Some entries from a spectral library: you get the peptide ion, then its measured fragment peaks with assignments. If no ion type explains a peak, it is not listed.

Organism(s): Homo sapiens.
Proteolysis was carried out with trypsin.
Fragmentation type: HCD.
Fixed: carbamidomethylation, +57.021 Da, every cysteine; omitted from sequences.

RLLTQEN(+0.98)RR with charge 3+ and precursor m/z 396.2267
112.087;17 immonium R-NH3,
157.109;12 y1-H2O,
158.093;11 y1-NH3,
166.114;100 y2++,
175.119;90 y1,
215.114;9 y3-NH3++,
223.628;60 y3++,
230.114;7 int. TQ,
253.166;8 b2-NH3,
270.193;40 b2,
314.194;19 y2-NH3,
331.221;13 y2,
355.282;16 a3,
383.277;44 b3,
390.552;59 p-NH3+++,
402.702;10 y6++,
429.220;16 y3-NH3,
459.244;24 y7++,
466.314;17 b4-H2O,
484.325;23 b4,
507.275;14 y8-NH3++,
515.786;68 y8++,
558.263;20 y4-NH3,
686.323;9 y5-NH3,
713.432;17 a6,
741.426;12 b6,
787.370;8 y6-NH3,
839.427;8 b7-NH3,
856.454;28 b7
Match confidence: near certain, 99%